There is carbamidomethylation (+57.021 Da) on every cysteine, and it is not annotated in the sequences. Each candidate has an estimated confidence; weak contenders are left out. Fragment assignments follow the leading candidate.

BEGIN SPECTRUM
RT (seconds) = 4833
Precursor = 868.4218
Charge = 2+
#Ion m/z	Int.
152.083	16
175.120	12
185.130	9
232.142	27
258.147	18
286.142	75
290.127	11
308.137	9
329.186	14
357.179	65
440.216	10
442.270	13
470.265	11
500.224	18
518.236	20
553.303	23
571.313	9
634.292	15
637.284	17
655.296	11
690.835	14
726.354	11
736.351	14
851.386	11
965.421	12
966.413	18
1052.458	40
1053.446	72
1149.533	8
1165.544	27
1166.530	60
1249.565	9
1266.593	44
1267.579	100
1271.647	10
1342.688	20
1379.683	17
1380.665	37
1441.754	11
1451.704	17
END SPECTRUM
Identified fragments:
b3: 286.142
b4: 357.179
y12: 1266.593
y10: 1052.458
y11: 1165.544
y2: 232.142
b6-H2O: 553.303
a3: 258.147
y5: 500.224
y6: 637.284
y13: 1379.683
a4: 329.186
y7: 736.351
a5: 442.270
y9: 965.421
y1: 175.120
b5: 470.265
y8: 851.386
internal LA: 185.130
y12-NH3: 1249.565
b6: 571.313
Likeliest peptide: DGLALTLSNDVHGND[Dehydrated]GR
Assignment confidence: 0.80
Alternative assignments: none found
Observed mass: 1734.829 Da

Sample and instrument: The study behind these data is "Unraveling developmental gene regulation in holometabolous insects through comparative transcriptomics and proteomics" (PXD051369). Biological source: Bombyx mori. Sample details: material: whole animal; time: egg, freshly laid (white); stage: egg. The digesting enzyme was trypsin. Precursors were fragmented using HCD; instrument: Orbitrap Exploris 480.